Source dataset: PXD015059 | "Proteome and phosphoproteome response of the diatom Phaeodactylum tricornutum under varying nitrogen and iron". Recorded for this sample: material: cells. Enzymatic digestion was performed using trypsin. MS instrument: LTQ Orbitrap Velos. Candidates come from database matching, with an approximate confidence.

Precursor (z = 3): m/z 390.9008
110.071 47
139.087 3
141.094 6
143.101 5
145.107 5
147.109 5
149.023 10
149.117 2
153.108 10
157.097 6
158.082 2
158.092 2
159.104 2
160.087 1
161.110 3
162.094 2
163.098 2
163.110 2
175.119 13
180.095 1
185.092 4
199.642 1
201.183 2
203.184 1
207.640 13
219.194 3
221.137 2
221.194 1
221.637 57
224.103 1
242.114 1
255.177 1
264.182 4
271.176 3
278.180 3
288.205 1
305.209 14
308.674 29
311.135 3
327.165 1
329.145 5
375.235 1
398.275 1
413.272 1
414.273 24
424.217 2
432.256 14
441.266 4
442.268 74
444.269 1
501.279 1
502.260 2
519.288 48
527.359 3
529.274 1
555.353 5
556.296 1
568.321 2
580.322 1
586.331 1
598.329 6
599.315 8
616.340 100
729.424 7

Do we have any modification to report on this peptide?
Yes. To report: an iTRAQ 8-plex tag on the N-terminus.

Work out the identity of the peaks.
y1	175.12
y2	288.21
y3	375.24
y4	432.26
y5	519.29
y6	616.34
y6^2	308.67
y7	729.42
b1	442.27
b1^2	221.64
b2	555.35
b2^2	278.18
y1-17	158.09
y2-17	271.18
y5-18	501.28
y5-17	502.26
y6-18	598.33
y6-17	599.32
a1	414.27
a2	527.36
internal PS-28	157.10
internal PS	185.09
internal PSG-18	224.10
internal PSG	242.11
internal PSGS	329.15
imm(H)	110.07

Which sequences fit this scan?
[iTRAQ8plex]-HLPSGSIR (99%)